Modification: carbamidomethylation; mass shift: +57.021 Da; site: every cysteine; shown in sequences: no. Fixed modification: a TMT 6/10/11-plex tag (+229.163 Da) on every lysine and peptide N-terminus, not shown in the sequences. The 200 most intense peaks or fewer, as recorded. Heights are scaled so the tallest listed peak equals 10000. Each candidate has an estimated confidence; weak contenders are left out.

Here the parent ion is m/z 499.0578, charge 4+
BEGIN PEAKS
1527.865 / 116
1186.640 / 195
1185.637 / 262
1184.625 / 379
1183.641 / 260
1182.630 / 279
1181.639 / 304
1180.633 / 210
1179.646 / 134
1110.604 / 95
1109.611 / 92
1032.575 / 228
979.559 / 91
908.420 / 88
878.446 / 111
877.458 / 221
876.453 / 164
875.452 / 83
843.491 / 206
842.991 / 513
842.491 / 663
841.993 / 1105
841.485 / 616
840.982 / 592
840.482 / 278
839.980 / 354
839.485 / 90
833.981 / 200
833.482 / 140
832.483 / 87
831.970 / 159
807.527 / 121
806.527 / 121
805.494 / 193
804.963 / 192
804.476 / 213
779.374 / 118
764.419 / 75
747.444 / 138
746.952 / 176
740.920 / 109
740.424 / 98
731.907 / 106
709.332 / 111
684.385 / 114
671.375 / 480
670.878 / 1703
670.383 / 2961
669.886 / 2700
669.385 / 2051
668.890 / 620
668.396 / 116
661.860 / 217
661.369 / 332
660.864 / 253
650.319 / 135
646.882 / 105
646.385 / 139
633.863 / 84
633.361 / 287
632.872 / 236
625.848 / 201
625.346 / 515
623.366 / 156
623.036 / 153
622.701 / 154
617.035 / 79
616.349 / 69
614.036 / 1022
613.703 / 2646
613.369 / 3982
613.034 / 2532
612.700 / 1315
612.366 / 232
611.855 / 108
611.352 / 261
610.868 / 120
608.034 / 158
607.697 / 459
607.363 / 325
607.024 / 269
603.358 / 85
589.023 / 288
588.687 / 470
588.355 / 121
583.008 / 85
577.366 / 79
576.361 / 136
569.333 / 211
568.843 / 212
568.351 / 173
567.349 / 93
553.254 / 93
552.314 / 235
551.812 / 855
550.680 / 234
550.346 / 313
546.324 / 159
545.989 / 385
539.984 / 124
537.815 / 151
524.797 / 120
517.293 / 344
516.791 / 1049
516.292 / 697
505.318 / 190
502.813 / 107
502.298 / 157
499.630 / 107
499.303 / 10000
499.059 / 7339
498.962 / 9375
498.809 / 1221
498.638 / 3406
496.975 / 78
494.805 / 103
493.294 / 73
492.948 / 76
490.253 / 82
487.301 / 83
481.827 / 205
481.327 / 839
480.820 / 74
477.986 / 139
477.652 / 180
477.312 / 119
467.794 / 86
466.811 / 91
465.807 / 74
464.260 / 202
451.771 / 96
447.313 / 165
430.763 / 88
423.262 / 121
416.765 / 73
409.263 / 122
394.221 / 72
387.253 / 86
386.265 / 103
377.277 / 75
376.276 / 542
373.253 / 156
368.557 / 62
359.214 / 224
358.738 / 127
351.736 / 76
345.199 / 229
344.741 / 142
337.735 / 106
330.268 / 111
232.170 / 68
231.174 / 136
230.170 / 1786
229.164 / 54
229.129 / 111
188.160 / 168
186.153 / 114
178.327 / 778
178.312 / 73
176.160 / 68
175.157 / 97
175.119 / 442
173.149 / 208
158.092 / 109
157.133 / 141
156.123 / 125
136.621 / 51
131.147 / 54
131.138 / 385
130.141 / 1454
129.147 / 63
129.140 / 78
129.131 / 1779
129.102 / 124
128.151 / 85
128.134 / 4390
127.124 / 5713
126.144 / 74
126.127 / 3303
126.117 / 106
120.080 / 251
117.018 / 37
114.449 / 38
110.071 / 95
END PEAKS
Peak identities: y1 +K (376.28), y2 +E (505.32), y4++ +VK (481.33), y6++ +GD (567.35), y7++ +S (610.87), y8++ +A (646.39), y9+++ +K (550.35), b1 +D (345.20), b2++ +K (351.74), b3++ +A (387.25), b4++ +S (430.76), b6 +GD (1032.58), b6++ (516.79), b8+++ +VK (496.98), b9+++ +E (539.98), precursor-NH3++++ (494.81), precursor++++ (499.06), cleaved tag (230.17), reporter ion (126.12), reporter ion (126.13), reporter ion (127.12), reporter ion (128.13), reporter ion (129.13), reporter ion (129.14), reporter ion (130.14), reporter ion (131.14), reporter ion (131.15), cleaved tag 13C (231.17), y1 13C (377.28), y4++ 13C (481.83), b6++ 13C (517.29), y9+++ 13C (550.68), y8++ 13C (646.88)
Leading candidate: DKASGDVKEK - very likely
Molecular formula: C76[13C]16H157N17[15N]4O26 | Error: -0.3 ppm | Share of listed intensity explained: 31% | Backbone bonds with an ion: 7 of 9 | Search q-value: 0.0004 | Protein: Treacle protein (TCOF1, Q13428) | Species: Homo sapiens

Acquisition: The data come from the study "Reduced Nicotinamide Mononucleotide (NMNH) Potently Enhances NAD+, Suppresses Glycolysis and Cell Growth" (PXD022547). Sample source (organism): Homo sapiens. Conditions of this sample: material: cultured cells. Protease for the digest: trypsin. MS/MS on Orbitrap Fusion Lumos, fragmentation by HCD.